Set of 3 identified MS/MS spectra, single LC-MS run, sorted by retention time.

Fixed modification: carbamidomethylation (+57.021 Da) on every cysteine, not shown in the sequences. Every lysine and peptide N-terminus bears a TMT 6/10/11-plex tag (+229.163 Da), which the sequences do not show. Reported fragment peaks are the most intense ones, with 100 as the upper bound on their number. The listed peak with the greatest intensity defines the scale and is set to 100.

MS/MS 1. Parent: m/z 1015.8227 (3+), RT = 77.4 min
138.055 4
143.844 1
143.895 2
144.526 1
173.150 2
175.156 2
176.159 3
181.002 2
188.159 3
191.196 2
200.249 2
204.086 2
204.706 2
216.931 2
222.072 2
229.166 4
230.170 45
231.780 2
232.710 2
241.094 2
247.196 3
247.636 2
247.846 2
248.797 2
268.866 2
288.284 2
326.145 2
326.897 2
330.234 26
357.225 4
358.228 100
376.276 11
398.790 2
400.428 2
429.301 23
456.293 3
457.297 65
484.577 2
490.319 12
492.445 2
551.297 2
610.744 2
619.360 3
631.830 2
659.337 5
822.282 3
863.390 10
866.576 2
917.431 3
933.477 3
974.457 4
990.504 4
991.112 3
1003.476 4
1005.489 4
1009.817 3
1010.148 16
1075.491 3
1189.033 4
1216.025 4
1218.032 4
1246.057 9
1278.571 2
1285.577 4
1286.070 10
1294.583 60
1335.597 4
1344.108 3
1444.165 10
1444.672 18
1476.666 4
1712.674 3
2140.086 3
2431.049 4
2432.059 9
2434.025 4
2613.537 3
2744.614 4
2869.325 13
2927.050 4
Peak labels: 230.170 [intact tag] | 326.145 [internal PGGGG] | 330.234 [a1] | 358.228 [b1] | 376.276 [y1] | 429.301 [a2] | 457.297 [b2] | 490.319 [y2] | 619.360 [y3] | 659.337 [y12^2] | 863.390 [y32^3] | 917.431 [y20^2] | 933.477 [y7] | 974.457 [y22^2] | 990.504 [y8] | 1009.817 [precursor-NH3^3] | 1010.148 [precursor-NH3^3 13C] | 1189.033 [y29^2] | 1246.057 [y31^2] | 1285.577 [y32-H2O^2] | 1286.070 [y32-NH3^2] | 1294.583 [y32^2] | 1335.597 [y33-NH3^2] | 1344.108 [y33^2]
Matches:
  QVPGGGGGGGSGGGGGSGGGGSGGGRGAGGEENK with an M+1 precursor (90%)

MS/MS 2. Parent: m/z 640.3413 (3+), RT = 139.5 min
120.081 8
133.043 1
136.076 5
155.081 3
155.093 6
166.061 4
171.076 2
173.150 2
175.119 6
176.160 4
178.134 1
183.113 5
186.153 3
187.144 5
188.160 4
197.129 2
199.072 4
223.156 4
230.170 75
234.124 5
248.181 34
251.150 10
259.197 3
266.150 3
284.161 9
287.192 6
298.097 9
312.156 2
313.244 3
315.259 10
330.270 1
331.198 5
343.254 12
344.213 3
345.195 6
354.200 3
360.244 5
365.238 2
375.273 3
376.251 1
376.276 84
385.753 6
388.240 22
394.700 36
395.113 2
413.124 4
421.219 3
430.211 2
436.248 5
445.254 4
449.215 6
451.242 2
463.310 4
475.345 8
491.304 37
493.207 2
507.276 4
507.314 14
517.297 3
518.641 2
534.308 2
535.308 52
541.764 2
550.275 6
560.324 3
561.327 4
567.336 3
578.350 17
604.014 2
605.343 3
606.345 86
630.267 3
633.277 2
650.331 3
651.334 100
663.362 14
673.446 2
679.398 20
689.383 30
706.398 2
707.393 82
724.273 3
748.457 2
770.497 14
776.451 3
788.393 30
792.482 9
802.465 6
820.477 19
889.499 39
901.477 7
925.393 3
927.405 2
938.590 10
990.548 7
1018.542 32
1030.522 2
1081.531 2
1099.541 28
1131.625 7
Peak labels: 120.081 [Imm-F] | 133.043 [Imm-C(cam)] | 171.076 [internal S[Dehydrated]E-CO] | 183.113 [internal LS[Dehydrated]] | 199.072 [internal S[Dehydrated]E] | 223.156 [internal LH-CO] | 230.170 [intact tag] | 251.150 [internal LH] | 259.197 [a1] | 266.150 [internal TLS[Dehydrated]-H2O] | 284.161 [internal TLS[Dehydrated]] | 287.192 [b1] | 298.097 [internal HC] | 312.156 [internal LS[Dehydrated]E] | 360.244 [a2] | 376.276 [y1] | 388.240 [b2] | 394.700 [y4^2] | 413.124 [internal HCD] | 449.215 [internal S[Dehydrated]ELH] | 451.242 [y5^2] | 491.304 [y2] | 507.314 [a3] | 517.297 [b3-H2O] | 535.308 [b3] | 541.764 [y7-NH3^2] | 550.275 [y7^2] | 578.350 [a4] | 606.345 [b4] | 651.334 [y3] | 679.398 [a5] | 689.383 [b5-H2O] | 707.393 [b5] | 788.393 [y4] | 792.482 [a6] | 802.465 [b6-H2O] | 820.477 [b6] | 889.499 [b7] | 901.477 [y5] | 990.548 [a8] | 1018.542 [b8] | 1030.522 [y6] | 1081.531 [y7-H2O] | 1099.541 [y7] | 1131.625 [b9]
Matches:
  GTFATLS[Dehydrated]ELHCDK (90%)

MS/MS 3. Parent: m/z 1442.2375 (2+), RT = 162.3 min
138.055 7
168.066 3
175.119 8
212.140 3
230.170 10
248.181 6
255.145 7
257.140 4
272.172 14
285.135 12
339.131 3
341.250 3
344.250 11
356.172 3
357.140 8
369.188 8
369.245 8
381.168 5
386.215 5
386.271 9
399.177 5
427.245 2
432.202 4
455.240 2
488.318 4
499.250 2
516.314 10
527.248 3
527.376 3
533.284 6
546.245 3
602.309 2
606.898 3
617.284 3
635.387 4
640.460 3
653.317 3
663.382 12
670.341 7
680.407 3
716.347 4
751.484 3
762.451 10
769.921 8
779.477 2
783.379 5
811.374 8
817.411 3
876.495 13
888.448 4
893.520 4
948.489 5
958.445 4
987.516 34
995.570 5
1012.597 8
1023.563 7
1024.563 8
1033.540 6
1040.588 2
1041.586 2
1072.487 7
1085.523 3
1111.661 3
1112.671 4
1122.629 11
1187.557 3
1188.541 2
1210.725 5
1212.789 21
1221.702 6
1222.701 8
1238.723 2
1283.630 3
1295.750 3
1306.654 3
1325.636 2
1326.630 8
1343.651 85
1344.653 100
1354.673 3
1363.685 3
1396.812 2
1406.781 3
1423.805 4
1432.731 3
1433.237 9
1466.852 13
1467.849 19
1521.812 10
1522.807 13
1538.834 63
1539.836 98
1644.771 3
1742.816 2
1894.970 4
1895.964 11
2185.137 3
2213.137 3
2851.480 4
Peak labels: 175.119 [y1] | 230.170 [intact tag] | 255.145 [y2-NH3] | 257.140 [internal FH-CO] | 272.172 [y2] | 285.135 [internal FH] | 356.172 [internal AFH] | 357.140 [internal DPGS] | 369.188 [y3-NH3] | 386.215 [y3] | 386.271 [b1] | 399.177 [internal HFN] | 432.202 [internal FHF] | 455.240 [internal VAFH] | 516.314 [b2-NH3] | 527.248 [internal PGSDVA] | 533.284 [y4] | 546.245 [internal FHFN] | 653.317 [y5-NH3] | 663.382 [b3-NH3] | 670.341 [y5] | 680.407 [b3] | 751.484 [a4] | 762.451 [b4-NH3] | 769.921 [b11^2] | 779.477 [b4] | 817.411 [y6] | 876.495 [b5-NH3] | 888.448 [y7] | 893.520 [b5] | 987.516 [y8] | 1012.597 [a6] | 1023.563 [b6-NH3] | 1024.563 [b6-NH3 13C] | 1040.588 [b6] | 1041.586 [b6 13C] | 1085.523 [y9-NH3] | 1122.629 [b7-NH3] | 1210.725 [a8] | 1221.702 [b8-NH3] | 1222.701 [b8-NH3 13C] | 1238.723 [b8] | 1295.750 [b9] | 1325.636 [y12-H2O] | 1326.630 [y12-NH3] | 1343.651 [y12] | 1344.653 [y12 13C] | 1406.781 [b10-NH3] | 1423.805 [b10] | 1432.731 [precursor-NH3^2] | 1433.237 [precursor-NH3^2 13C] | 1521.812 [b11-NH3] | 1522.807 [b11-NH3 13C] | 1538.834 [b11] | 1539.836 [b11 13C] | 1742.816 [y16] | 1894.970 [b15] | 1895.964 [b15 13C]
Matches:
  RFFVNFVVGQDPGSDVAFHFNPR with an M+2 precursor (95%)

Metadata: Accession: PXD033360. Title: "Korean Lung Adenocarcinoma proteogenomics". The sample derives from Homo sapiens. Sample conditions: material: lung tissue; clinical group: never-smoker lung adenocarcinoma without EGFR or ALK alteration; extract: tryptic peptides, high-pH reversed-phase fraction, global proteome; fraction: 1. Cleaved with trypsin. Peptides were fragmented with HCD and the spectra were recorded on Q Exactive.